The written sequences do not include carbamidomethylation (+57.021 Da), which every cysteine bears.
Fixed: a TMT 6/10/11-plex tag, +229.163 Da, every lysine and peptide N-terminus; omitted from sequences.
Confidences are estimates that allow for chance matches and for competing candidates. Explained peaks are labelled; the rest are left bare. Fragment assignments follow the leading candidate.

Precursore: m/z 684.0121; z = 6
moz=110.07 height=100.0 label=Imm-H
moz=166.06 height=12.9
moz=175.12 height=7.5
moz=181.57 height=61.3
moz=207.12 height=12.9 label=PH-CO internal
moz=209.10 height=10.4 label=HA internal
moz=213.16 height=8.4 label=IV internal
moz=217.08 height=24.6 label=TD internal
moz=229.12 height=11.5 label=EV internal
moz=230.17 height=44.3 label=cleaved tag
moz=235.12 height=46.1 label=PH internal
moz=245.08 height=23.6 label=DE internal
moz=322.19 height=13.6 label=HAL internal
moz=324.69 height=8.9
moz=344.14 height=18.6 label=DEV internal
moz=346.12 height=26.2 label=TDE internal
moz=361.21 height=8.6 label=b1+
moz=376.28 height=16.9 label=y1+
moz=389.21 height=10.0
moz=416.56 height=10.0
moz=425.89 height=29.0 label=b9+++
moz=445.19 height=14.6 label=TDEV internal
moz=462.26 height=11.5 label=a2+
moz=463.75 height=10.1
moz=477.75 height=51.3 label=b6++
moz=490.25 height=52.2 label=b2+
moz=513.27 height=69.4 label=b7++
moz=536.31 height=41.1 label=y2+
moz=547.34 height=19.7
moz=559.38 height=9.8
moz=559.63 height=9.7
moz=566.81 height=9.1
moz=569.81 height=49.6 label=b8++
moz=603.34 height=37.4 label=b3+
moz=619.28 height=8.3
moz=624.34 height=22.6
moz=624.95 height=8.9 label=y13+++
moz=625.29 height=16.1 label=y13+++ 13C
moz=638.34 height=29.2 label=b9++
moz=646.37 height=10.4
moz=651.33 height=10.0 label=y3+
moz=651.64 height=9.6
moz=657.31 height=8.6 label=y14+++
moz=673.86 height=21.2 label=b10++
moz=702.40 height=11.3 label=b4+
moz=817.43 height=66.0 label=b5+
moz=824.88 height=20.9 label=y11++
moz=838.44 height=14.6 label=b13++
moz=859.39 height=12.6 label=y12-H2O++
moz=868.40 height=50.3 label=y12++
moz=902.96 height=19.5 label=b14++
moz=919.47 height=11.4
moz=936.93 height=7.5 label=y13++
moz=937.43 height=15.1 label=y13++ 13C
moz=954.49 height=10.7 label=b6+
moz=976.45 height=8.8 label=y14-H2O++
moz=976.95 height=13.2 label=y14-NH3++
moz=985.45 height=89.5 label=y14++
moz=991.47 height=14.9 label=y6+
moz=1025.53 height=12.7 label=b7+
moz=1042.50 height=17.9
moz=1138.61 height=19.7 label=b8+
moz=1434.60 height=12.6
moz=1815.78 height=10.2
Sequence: MEIVDHALHALTDEVIIPHSGWEREPNEDCK
Probability correct: 0.99
PTMs: only the fixed ones
Share of listed intensity explained: 82%
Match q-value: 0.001
Measured neutral mass: 4098.029 Da
Order not fixed by the main ion series: L11-D13, V15-I17, G21-E25, P26-E28

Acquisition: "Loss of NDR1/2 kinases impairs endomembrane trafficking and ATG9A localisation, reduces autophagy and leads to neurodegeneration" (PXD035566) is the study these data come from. The biological source of the sample is Mus musculus. The study asks how loss of the kinases NDR1 and NDR2 in neurons affects brain proteostasis, endocytosis and autophagy. Hippocampi from five neuron-specific Ndr1/2 double knockout mice and five control littermates at postnatal day 20 were TMT 10-plex labelled and analysed for total proteome and phosphoproteome. Only two runs are deposited: one high-pH fraction of the total proteome acquired with two fragmentation methods. Sample conditions: strain: C57BL/6J background; material: hippocampus; time: postnatal day 20; extract: total proteome (phospho-enrichment flow-through), high-pH reversed-phase fraction; tmt mix: 5 control and 5 Ndr1/2 double knockout hippocampi; fraction: high-pH fraction 4. The proteins had been digested by trypsin. The spectra come from Orbitrap Eclipse, and fragmentation was by HCD.